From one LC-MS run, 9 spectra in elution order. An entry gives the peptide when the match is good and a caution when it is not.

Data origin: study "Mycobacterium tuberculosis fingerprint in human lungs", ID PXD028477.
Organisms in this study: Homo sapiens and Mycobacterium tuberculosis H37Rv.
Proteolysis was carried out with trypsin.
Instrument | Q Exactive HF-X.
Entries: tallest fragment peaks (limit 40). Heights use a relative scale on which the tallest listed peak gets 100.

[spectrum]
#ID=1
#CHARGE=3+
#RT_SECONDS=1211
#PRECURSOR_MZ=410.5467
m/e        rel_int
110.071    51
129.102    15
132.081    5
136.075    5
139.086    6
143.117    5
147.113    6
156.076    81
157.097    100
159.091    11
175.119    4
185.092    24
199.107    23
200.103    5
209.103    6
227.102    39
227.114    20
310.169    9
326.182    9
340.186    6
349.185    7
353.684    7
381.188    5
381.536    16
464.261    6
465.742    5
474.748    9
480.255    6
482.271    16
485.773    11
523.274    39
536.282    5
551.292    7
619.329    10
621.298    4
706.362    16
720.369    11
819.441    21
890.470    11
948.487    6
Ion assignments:
m/z 110.071: imm(H)
m/z 156.076: y1+
m/z 157.097: a2+
m/z 185.092: b2+
m/z 199.107: internal PE-CO
m/z 209.103: y2-H2O+
m/z 227.102: internal PE
m/z 227.114: y2+
m/z 310.169: y6++
m/z 326.182: y3+
m/z 340.186: internal PEI
m/z 349.185: y10+++
m/z 353.684: y7++
m/z 381.188: internal SHGV
m/z 381.536: y11+++
m/z 465.742: y9-H2O++
m/z 474.748: y9++
m/z 482.271: y5+
m/z 523.274: y10++
m/z 619.329: y6+
m/z 621.298: internal PEISHG
m/z 706.362: y7+
m/z 819.441: y8+
m/z 948.487: y9+
Possible identities:
1. SPPEISHGVVAH - near certain
Elemental formula: C54H84N16O17 | Matched intensity: 82%

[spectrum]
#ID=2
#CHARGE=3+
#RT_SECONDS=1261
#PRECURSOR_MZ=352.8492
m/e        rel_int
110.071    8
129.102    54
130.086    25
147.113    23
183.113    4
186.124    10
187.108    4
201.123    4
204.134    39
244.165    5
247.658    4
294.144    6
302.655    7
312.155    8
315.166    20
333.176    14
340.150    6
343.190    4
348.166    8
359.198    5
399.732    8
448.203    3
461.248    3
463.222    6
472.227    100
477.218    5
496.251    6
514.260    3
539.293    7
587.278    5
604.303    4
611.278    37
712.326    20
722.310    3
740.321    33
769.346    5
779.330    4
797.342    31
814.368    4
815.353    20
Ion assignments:
m/z 129.102: y1-H2O+
m/z 130.086: y1-NH3+
m/z 147.113: y1+
m/z 183.113: a2+
m/z 186.124: y2-H2O+
m/z 187.108: y2-NH3+
m/z 204.134: y2+
m/z 294.144: y5-NH3++
m/z 302.655: y5++
m/z 312.155: a3+
m/z 315.166: y3-H2O+
m/z 333.176: y3+
m/z 340.150: b3+
m/z 359.198: y6++
m/z 448.203: y4+
m/z 463.222: y8-H2O++
m/z 472.227: y8++
m/z 496.251: internal D[Dehydrated]ELR
m/z 514.260: internal ELRD
m/z 587.278: y5-NH3+
m/z 604.303: y5+
Possible identities:
1. LD[Dehydrated]ELRDEGK - likely
2. LDE[Dehydrated]LRDEGK - long shot
Too few site-determining ions to place the modification firmly.

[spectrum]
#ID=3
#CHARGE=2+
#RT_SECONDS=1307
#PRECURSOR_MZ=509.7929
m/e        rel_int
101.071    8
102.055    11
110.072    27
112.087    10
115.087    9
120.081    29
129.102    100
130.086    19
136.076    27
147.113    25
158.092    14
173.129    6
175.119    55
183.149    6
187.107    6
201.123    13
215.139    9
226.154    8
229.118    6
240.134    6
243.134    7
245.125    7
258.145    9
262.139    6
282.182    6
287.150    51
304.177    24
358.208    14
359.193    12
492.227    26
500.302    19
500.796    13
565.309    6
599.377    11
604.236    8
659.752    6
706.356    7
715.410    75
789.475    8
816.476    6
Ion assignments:
m/z 112.087: imm(R-NH3)
m/z 120.081: imm(F)
m/z 158.092: y1-NH3+
m/z 175.119: y1+
m/z 245.125: y2-NH3+
m/z 287.150: b2-NH3+
m/z 304.177: b2+
m/z 358.208: y7++
m/z 500.796: p-H2O++
m/z 715.410: y7+
Possible identities:
1. FRPGVLSSR - long shot

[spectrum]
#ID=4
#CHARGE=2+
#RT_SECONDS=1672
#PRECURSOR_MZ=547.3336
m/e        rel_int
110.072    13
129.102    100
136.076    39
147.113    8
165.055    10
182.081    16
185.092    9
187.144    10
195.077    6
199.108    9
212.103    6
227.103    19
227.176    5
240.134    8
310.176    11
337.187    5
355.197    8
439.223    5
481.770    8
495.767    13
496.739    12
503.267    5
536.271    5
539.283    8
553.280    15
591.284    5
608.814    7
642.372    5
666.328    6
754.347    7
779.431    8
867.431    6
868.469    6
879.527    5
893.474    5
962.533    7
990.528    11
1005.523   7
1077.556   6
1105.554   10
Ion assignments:
m/z 129.102: y1-H2O+
m/z 147.113: y1+
m/z 187.144: a2+
m/z 879.527: y7+
Possible identities:
1. TITK[Carbamidomethyl]LSFVK - long shot
2. LTKLAKEYK - long shot
The fragments do not clearly separate these candidates.

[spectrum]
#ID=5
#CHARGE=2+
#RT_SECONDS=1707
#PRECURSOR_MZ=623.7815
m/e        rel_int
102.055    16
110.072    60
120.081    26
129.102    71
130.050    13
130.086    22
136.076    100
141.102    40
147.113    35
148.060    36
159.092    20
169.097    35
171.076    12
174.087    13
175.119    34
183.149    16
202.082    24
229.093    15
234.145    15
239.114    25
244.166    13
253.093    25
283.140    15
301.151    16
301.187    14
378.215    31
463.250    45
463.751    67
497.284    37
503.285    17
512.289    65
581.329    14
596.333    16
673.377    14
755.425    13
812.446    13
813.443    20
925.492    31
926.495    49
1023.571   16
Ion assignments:
m/z 102.055: imm(E)
m/z 130.050: y1-H2O+
m/z 148.060: y1+
m/z 174.087: a2+
m/z 202.082: b2+
m/z 283.140: b3-H2O+
m/z 301.151: b3+
Possible identities:
1. NSVDELNNNVE - toss-up

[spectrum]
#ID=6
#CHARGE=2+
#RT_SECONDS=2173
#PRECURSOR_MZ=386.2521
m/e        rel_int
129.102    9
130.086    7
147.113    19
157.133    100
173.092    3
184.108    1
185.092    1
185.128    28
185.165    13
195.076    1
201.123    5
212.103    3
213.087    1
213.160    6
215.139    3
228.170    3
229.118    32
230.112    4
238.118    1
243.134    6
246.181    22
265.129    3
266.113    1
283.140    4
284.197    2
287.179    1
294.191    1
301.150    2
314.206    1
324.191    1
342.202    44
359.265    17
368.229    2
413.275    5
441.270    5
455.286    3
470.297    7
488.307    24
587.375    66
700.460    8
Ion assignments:
m/z 129.102: y1-H2O+
m/z 130.086: y1-NH3+
m/z 147.113: y1+
m/z 157.133: a2+
m/z 185.128: b2+
m/z 185.165: internal LV-CO
m/z 201.123: internal VE-CO
m/z 213.160: internal LV
m/z 215.139: internal EL-CO
m/z 228.170: y2-H2O+
m/z 229.118: internal VE
m/z 243.134: internal EL
m/z 246.181: y2+
m/z 284.197: b3+
m/z 294.191: y5++
m/z 324.191: internal VEL-H2O
m/z 342.202: internal VEL
m/z 359.265: y3+
m/z 441.270: internal VELV
m/z 470.297: y4-H2O+
m/z 488.307: y4+
m/z 587.375: y5+
Possible identities:
1. IAVELVK - very likely
2. ALEVLVK - long shot
The fragments do not clearly separate these candidates.
Elemental formula: C36H66N8O10 | Matched intensity: 90%

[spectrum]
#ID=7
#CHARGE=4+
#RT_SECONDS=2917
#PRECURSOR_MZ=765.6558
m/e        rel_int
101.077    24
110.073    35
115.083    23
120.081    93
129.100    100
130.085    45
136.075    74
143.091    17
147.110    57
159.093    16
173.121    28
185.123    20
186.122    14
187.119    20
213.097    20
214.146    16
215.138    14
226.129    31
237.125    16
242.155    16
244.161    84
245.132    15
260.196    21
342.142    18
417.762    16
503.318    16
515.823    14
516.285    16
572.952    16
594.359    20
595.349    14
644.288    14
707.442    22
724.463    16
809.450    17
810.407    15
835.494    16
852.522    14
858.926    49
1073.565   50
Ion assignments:
m/z 129.100: y1-H2O+
m/z 130.085: y1-NH3+
m/z 136.075: imm(Y)
m/z 147.110: y1+
m/z 260.196: y2+
m/z 417.762: b7-H2O++
m/z 503.318: y5+
m/z 572.952: y16+++
m/z 594.359: b5-NH3+
m/z 644.288: internal PDESSK
m/z 707.442: b6-NH3+
m/z 724.463: b6+
m/z 810.407: y15++
m/z 835.494: b7-NH3+
m/z 852.522: b7+
m/z 858.926: y16++
m/z 1073.565: y10+
Possible identities:
1. QLIK[Carbamidomethyl]AIQLTYNPDESSKPNMIDAATLK - toss-up

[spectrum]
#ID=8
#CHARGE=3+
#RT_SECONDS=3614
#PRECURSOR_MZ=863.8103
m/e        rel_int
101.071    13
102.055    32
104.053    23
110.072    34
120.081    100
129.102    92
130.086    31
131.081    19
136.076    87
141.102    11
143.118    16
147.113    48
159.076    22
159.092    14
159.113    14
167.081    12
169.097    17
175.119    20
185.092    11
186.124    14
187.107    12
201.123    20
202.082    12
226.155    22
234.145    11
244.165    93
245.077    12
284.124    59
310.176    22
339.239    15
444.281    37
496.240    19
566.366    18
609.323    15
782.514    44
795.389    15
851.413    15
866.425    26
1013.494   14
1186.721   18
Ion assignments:
m/z 104.053: imm(M)
m/z 120.081: imm(F)
m/z 129.102: y1-H2O+
m/z 130.086: y1-NH3+
m/z 131.081: a2+
m/z 147.113: y1+
m/z 159.076: b2+
m/z 339.239: internal PLK
m/z 444.281: y4+
m/z 782.514: y7+
m/z 1186.721: y11+
Possible identities:
1. SASNMAIVDVK[Carbamidomethyl]MVSGFIPLKPTVK - long shot

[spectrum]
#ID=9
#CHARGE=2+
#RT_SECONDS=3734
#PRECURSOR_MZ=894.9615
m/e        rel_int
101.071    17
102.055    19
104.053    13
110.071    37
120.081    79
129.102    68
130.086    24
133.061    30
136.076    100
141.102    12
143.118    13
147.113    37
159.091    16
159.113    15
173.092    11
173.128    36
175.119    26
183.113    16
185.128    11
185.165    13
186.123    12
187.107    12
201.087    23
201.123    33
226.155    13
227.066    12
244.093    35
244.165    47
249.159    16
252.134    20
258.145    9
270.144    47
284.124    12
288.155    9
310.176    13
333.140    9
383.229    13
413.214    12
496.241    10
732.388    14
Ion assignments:
m/z 101.071: imm(Q)
m/z 102.055: imm(E)
m/z 133.061: y1+
m/z 159.091: imm(W)
m/z 173.128: a2+
m/z 183.113: b2-H2O+
m/z 201.123: b2+
m/z 244.093: y2-H2O+
m/z 270.144: b3-H2O+
m/z 288.155: b3+
m/z 333.140: y3+
m/z 383.229: b4-H2O+
m/z 732.388: y6+
Possible identities:
1. VTSIQDWVQK[Carbamidomethyl]TIAEN - toss-up